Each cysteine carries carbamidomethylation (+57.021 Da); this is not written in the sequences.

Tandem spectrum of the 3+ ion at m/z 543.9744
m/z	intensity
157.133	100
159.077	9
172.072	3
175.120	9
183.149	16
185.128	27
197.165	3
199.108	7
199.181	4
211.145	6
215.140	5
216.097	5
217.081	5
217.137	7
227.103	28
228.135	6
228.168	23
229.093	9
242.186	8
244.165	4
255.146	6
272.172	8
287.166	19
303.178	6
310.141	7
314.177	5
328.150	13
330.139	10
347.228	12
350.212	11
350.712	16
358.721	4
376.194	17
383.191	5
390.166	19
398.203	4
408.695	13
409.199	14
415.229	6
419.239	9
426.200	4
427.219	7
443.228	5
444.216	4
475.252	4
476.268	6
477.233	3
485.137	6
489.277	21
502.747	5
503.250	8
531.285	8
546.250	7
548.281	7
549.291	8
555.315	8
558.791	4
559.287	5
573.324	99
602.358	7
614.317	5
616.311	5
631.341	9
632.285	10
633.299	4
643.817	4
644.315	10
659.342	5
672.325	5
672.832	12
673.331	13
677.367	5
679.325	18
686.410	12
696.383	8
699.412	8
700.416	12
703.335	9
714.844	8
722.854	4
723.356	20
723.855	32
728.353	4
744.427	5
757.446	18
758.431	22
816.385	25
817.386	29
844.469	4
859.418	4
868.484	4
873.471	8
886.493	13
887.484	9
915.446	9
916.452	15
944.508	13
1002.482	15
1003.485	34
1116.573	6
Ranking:
1) LKPEYLEALPETVK - near certain, 99%
Modifications: none
Chemical formula: C76H124N16O23
Calculated mass: 1628.9025 Da
Matched intensity: 27%
Cleavages seen: 8 of 13
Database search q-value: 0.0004
From protein: Glutathione S-transferase (F6Z2I7)
Measured neutral mass: 1628.901 Da
Matched peaks: y2-H2O = 228.168, b2 = 242.186, y5^2 = 287.166, int(PET-H2O) = 310.141, int(PET) = 328.150, y3 = 347.228, int(PEY) = 390.166, int(PETV) = 427.219, y4 = 476.268, int(YLEA) = 477.233, int(PEYL) = 503.250, y5-H2O = 555.315, y5 = 573.324, b5-NH3 = 614.317, b5 = 631.341, y6 = 686.410, b6 = 744.427, y7 = 757.446, y8-H2O = 868.484, b7 = 873.471, y8 = 886.493, b8 = 944.508
Likely interfering peptide: AITGGNLSVHMEFPR (3+), giving y1 = 175.120, b2 = 185.128, y2 = 272.172, y3 = 419.239, y4 = 548.281, y5 = 679.325, y6 = 816.385, y7 = 915.446, y8 = 1002.482

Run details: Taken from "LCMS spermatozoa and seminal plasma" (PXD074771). Source species: Equus caballus. Experimental condition: material: spermatozoa (semen pellet). enzyme=trypsin. Instrument: Q Exactive HF, HCD.